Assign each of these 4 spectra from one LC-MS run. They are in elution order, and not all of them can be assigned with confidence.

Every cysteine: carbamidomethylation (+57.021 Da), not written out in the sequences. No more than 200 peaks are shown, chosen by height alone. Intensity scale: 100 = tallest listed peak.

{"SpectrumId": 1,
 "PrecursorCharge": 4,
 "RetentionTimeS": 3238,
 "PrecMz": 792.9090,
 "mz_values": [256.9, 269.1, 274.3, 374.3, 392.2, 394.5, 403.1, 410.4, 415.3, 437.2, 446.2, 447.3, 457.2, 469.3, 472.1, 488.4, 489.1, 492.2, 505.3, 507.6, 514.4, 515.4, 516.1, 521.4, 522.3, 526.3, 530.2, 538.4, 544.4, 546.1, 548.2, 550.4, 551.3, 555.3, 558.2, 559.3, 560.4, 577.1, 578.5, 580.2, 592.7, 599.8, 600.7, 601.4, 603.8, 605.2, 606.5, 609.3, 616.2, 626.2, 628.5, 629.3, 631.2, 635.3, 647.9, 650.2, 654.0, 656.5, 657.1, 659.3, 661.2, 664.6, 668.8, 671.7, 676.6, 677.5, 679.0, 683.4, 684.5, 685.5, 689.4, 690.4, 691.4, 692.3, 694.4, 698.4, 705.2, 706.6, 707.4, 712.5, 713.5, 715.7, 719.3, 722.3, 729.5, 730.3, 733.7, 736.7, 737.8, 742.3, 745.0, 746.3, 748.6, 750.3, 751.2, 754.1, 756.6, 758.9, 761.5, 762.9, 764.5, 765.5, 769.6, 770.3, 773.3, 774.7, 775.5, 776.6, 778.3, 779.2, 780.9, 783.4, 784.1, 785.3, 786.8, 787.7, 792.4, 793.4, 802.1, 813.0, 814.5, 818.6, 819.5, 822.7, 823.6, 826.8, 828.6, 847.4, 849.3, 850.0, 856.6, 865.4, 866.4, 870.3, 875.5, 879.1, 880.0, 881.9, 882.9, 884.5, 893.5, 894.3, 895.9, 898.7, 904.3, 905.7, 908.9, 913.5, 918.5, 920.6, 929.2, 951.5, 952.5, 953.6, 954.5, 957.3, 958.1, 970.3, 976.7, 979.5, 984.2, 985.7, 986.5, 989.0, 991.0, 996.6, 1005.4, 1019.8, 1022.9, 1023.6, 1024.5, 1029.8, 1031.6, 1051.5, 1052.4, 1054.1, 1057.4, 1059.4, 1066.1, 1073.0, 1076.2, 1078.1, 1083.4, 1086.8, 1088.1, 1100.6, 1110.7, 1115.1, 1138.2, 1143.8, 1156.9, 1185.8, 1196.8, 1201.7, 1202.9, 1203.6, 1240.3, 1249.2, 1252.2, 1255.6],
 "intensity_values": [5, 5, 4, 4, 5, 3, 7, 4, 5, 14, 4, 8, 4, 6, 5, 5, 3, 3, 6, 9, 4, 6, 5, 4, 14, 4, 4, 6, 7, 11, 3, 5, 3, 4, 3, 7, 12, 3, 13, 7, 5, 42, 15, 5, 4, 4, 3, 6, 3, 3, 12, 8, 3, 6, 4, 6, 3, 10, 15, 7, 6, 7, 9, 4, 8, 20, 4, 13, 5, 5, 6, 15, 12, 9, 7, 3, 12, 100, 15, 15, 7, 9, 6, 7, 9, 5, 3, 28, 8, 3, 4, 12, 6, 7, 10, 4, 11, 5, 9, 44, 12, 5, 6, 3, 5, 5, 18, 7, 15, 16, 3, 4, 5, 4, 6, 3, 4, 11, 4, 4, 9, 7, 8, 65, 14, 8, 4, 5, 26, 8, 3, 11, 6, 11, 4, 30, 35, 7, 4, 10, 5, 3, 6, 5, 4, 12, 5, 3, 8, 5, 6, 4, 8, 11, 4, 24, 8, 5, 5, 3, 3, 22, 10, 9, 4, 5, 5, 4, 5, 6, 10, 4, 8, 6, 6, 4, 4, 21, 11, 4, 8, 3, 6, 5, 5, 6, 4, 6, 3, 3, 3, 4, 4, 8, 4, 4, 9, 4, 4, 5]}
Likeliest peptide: KAHACDPLSAFGGVIATNRPVSVEMANQVK as its M+1 isotope
Reliability: 0.95
Next best: none
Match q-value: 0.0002 | Source protein: Bifunctional purine biosynthesis protein PurH (purH, U1F9S8) | Residues: 295-324
What each peak is:
- 374.3: y3
- 488.4: y4
- 559.3: y5
- 599.8: b11 2+
- 628.5: b12 2+
- 683.4: b6
- 684.5: b6 M+1
- 690.4: y6
- 706.6: y20 3+ or b14 2+
- 736.7: y13 2+
- 762.9: b15 2+
- 819.5: y7
- 822.7: y15 2+
- 849.3: b17 2+
- 879.1: y16 2+
- 893.5: b8
- 894.3: b8 M+1
- 918.5: y8
- 957.3: y18 2+
- 985.7: y19 2+
- 1051.5: b10
- 1059.4: y20 2+
- 1201.7: y11
- 1202.9: y11 M+1
- 1255.6: b12

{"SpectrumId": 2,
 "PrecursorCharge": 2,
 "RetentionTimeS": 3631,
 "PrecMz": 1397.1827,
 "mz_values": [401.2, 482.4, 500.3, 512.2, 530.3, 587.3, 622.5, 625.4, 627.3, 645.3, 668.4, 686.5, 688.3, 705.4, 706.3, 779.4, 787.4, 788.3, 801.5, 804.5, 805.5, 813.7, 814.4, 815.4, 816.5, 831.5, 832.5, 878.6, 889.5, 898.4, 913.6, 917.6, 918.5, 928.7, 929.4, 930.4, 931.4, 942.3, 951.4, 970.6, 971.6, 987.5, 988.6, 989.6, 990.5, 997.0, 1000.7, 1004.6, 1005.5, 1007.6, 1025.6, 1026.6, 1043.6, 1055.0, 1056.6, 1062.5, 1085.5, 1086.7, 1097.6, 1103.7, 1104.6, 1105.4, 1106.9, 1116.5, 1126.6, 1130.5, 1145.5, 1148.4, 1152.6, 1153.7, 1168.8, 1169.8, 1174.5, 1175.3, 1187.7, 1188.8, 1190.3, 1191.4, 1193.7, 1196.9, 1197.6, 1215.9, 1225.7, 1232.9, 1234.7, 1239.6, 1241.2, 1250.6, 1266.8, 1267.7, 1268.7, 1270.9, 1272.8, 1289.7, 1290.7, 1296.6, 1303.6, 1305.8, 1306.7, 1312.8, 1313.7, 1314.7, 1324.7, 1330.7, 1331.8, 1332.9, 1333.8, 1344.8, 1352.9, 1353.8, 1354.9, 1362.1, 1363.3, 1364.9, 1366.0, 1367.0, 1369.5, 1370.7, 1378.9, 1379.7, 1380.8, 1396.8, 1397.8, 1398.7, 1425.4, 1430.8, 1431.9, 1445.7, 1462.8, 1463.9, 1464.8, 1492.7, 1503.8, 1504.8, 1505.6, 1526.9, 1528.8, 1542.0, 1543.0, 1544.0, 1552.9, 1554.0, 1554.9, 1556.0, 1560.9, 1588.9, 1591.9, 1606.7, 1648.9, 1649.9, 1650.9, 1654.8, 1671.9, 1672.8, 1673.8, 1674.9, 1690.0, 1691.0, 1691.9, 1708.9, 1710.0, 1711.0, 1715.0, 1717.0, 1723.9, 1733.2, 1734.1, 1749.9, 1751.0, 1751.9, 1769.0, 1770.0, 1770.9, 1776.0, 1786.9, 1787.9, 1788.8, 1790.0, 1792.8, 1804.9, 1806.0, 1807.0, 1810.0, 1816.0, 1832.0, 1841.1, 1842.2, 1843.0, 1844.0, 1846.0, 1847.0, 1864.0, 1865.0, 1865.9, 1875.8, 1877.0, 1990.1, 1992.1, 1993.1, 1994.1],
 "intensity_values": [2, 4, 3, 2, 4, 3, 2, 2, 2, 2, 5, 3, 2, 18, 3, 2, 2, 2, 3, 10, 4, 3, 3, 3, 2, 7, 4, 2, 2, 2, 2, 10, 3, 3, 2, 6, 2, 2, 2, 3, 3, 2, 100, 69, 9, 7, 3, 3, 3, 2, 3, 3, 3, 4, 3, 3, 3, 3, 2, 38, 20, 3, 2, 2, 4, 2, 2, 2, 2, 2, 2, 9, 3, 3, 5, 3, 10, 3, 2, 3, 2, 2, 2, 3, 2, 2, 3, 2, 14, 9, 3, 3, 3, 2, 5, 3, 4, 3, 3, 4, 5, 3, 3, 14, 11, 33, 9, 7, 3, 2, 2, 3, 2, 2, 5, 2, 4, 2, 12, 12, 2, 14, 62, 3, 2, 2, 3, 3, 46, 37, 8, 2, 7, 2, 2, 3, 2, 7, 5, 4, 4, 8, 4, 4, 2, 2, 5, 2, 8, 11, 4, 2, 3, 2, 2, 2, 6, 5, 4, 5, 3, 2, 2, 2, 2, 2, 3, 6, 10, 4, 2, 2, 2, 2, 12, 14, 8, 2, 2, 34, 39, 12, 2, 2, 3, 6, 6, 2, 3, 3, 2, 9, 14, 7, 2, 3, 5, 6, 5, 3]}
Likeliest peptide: ETAVVWDKNTGEPVYN[Deamidated]AIVWQDTR as its M+1 isotope
Reliability: 0.85
Next best: other [0.15]
Source protein: Glycerol kinase (glpK, A0A9X5LUC9) | Residues: 85-108
What each peak is:
- 482.4: b5-H2O
- 500.3: b5
- 668.4: b6-H2O
- 686.5: b6
- 705.4: y5
- 706.3: y5 M+1
- 801.5: b7
- 804.5: y6
- 805.5: y6 M+1
- 917.6: y7
- 918.5: y7 M+1
- 970.6: y8-H2O
- 971.6: y8-NH3
- 988.6: y8
- 989.6: y8 M+1
- 1025.6: b9-H2O
- 1026.6: b9-NH3
- 1043.6: b9
- 1103.7: y9
- 1104.6: y9 M+1
- 1126.6: b10-H2O
- 1266.8: y10
- 1267.7: y10 M+1
- 1312.8: b12-H2O
- 1313.7: b12-NH3
- 1314.7: b12-NH3 M+1
- 1330.7: b12
- 1331.8: b12 M+1
- 1462.8: y12
- 1463.9: y12 M+1
- 1526.9: b14
- 1591.9: y13
- 1648.9: y14
- 1671.9: b15-H2O
- 1690.0: b15
- 1691.0: b15 M+1
- 1749.9: y15
- 1786.9: b16-H2O
- 1787.9: b16-NH3
- 1788.8: b16-NH3 M+1
- 1804.9: b16
- 1806.0: b16 M+1
- 1846.0: y16-H2O
- 1864.0: y16
- 1992.1: y17
- 1993.1: y17 M+1

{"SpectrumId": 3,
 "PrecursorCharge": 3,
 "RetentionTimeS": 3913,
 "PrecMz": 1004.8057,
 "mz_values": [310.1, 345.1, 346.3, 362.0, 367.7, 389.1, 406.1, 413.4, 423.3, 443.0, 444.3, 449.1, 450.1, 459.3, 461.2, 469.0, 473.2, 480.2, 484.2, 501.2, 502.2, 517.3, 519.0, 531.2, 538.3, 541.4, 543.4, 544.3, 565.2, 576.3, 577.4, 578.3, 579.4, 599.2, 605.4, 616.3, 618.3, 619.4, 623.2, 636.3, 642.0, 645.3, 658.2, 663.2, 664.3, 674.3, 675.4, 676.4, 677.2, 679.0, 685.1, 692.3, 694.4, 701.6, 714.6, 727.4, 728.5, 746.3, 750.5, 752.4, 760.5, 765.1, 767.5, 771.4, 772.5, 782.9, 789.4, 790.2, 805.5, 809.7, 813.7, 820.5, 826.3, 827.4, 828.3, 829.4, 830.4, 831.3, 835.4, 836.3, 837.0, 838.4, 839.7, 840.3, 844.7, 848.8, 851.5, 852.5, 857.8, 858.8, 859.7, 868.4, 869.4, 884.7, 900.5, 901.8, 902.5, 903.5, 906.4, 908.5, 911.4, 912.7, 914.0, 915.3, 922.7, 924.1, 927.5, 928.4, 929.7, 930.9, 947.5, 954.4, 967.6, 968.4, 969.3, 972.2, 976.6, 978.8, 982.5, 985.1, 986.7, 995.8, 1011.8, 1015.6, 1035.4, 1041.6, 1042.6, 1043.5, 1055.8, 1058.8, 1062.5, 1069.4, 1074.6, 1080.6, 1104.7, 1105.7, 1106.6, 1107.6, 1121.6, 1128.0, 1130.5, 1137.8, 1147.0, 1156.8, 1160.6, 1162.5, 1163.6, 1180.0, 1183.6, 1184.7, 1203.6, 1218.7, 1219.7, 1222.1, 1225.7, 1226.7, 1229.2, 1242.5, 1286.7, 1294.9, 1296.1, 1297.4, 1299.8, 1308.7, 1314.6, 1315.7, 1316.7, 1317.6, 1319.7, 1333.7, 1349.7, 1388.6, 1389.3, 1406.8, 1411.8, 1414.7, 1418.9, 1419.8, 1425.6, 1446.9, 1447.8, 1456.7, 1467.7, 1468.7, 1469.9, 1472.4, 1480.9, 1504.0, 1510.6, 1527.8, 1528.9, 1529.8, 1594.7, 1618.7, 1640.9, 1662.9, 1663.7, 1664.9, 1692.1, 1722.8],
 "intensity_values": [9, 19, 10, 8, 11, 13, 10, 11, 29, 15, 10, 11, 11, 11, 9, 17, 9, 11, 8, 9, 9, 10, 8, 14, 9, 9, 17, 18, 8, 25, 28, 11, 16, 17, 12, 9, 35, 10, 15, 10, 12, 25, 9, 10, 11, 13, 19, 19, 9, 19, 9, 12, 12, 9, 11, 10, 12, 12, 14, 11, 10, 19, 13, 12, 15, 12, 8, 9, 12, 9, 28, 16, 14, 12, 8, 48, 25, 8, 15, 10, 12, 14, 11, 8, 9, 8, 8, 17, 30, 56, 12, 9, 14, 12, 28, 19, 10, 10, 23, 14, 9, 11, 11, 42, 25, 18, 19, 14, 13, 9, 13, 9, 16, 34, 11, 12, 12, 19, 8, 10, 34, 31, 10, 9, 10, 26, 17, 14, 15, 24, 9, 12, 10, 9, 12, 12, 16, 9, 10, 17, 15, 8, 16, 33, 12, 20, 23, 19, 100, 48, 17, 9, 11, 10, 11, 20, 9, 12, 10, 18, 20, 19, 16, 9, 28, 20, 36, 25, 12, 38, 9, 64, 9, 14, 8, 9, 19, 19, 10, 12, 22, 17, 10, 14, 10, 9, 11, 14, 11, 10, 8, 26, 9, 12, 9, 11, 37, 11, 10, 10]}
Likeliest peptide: VHWFDKVEMFVHCLPADAETWHEK as its M+1 isotope
Reliability: 0.99
Next best: none
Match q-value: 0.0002 | Source protein: Serine--tRNA ligase (serS, A0A9X5R0N1) | Residues: 277-300
What each peak is:
- 423.3: b3
- 829.4: y6
- 830.4: y6 M+1
- 858.8: b13 2+
- 900.5: y7
- 915.3: b14 2+
- 1015.6: y8
- 1041.6: b8
- 1042.6: b8 M+1
- 1156.8: b19 2+
- 1183.6: y10
- 1184.7: y10 M+1
- 1319.7: b10
- 1388.6: y22 2+
- 1456.7: y12 or y23 2+

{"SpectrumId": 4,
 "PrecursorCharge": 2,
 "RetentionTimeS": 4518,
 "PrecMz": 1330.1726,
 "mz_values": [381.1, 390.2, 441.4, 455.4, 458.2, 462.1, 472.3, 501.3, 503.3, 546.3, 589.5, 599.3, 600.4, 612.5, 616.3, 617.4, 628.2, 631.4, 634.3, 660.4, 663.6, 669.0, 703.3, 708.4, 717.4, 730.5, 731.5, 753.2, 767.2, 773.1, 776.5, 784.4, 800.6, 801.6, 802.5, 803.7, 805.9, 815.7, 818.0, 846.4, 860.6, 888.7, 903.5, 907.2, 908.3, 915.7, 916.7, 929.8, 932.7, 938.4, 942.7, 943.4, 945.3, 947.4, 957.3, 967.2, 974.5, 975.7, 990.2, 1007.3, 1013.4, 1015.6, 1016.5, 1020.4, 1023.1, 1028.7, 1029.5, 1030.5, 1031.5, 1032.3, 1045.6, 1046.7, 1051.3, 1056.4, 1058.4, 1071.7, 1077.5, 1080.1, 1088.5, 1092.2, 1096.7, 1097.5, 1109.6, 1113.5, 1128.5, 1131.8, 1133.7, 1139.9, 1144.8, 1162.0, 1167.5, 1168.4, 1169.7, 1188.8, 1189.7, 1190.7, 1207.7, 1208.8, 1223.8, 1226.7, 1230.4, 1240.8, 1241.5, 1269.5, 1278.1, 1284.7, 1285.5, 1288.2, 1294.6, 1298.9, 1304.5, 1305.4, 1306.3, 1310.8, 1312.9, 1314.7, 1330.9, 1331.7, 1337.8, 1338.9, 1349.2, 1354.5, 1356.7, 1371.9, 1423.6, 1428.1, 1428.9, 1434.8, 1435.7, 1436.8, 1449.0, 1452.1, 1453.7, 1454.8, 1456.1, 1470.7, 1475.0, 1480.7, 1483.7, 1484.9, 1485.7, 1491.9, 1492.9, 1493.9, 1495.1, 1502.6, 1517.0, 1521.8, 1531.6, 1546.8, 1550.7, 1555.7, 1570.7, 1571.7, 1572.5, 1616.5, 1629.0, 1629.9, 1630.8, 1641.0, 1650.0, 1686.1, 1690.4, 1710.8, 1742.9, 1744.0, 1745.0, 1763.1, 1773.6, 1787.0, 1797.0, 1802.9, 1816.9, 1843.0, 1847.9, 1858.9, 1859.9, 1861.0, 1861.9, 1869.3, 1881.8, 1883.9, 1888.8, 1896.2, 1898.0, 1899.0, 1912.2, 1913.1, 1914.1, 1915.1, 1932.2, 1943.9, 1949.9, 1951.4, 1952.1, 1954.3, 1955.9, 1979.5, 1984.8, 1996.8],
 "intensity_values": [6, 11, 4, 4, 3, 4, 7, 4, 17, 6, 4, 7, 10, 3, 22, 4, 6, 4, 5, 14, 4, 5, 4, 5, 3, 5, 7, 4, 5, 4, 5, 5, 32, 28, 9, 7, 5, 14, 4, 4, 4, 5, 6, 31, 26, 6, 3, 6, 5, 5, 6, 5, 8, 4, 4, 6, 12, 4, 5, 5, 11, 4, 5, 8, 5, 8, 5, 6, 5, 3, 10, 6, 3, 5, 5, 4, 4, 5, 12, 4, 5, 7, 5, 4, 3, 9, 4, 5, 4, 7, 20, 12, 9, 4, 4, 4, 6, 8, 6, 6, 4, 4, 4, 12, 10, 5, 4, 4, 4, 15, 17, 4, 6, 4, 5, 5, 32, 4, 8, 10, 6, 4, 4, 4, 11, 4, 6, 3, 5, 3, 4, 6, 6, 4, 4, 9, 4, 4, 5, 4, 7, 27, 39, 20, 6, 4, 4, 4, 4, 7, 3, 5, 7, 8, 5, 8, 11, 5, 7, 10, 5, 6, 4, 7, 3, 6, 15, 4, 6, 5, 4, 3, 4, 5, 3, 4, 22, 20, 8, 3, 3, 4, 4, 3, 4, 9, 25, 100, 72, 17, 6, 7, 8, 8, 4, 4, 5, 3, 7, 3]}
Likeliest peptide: NVLAAFMPWHGLN[Deamidated]YEDAIIISQR
Reliability: 0.35
Next best: NVLAAFMPWHGLNYEDAIIISQ[Deamidated]R [0.10]; other [0.55]
These differ only in where the modification sits.
What each peak is (top candidate):
- 390.2: y3
- 441.4: a5
- 503.3: y4
- 616.3: b6 or y5
- 730.5: b7-NH3
- 800.6: y7
- 815.7: y14 2+
- 1030.5: b9
- 1131.8: y19 2+
- 1167.5: b10
- 1168.4: b10 M+1
- 1337.8: b12
- 1434.8: b13-H2O
- 1492.9: y13
- 1493.9: y13 M+1
- 1745.0: b15
- 1859.9: b16
- 1861.0: b16 M+1
- 1913.1: y16
- 1914.1: y16 M+1

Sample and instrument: Sample from Cutibacterium granulosum DSM 20700. Digestion enzyme: trypsin. Note that the data were acquired on Orbitrap Fusion Lumos with CID fragmentation. Low-resolution MS/MS; allow 0.5 m/z on fragment masses.